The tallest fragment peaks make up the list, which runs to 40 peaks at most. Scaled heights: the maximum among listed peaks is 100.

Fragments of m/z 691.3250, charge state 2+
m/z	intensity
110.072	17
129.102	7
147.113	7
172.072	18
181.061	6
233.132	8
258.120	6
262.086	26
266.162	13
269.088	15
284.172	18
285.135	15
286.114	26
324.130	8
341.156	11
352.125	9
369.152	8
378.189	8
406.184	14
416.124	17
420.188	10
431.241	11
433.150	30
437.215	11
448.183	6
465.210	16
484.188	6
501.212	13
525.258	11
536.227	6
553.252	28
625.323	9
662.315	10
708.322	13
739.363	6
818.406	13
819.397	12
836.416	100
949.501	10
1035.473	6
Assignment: GNNM[Oxidation]IPNGHFHK
Probability: 99%
Modified residues: oxidation on M4 | Theoretical neutral mass: 1380.6357 Da | Intensity explained: 71% | Cleavages seen: 9 of 11 | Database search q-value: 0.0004 | Precursor neutral mass: 1380.635 Da
Peak labels: 110.072: immonium H; 129.102: y1-H2O+; 147.113: y1+; 172.072: b2+; 258.120: a3+; 262.086: internal NM[Oxidation]; 266.162: y2-H2O+; 269.088: b3-NH3+; 284.172: y2+; 285.135: internal HF; 286.114: b3+; 369.152: b4-CH4SO+; 406.184: internal PNGH; 416.124: b4-NH3+; 431.241: y3+; 433.150: b4+; 553.252: internal PNGHF; 625.323: y5+; 739.363: y6+; 819.397: y7-NH3+; 836.416: y7+; 949.501: y8+

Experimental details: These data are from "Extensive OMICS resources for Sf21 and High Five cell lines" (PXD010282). The study's record names Spodoptera frugiperda and Trichoplusia ni. Sample conditions: strain: Sf21; material: cells; extract: tryptic peptides, high pH reversed-phase prefractionated; method: MaxQuant Andromeda peak list, HCD FTMS. Proteins were digested with trypsin. Peaks come from MaxQuant's processed lists, in which most multiply charged fragments are given as 1+.